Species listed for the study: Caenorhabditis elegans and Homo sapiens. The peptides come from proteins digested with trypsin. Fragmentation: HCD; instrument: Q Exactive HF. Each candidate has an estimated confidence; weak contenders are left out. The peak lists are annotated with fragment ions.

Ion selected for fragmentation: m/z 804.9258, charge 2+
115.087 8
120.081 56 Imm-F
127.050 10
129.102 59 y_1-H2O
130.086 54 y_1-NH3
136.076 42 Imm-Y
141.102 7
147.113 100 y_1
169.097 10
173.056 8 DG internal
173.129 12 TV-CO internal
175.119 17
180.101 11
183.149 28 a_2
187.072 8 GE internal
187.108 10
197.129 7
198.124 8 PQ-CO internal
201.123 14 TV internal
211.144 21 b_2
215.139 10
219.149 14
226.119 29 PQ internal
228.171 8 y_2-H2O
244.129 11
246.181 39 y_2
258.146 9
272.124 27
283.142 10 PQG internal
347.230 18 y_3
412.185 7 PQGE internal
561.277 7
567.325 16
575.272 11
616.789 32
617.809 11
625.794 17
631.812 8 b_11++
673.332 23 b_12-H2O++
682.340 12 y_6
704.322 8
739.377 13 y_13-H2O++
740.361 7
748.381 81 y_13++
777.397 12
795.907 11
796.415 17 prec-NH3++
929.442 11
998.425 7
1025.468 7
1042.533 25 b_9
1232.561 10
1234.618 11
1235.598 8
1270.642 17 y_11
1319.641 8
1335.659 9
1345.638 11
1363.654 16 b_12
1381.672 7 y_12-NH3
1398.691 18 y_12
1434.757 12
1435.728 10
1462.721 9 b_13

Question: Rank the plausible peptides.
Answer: LPQGEVRFDGYTVK
P(correct): 99%
Close rivals: n/a

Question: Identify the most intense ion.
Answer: Ion: y_1. m/z: 147.113. Corresponds to the last residue (K), charge 1+.

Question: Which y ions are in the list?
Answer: y1, y2, y3, y6, y11, y12 and y13.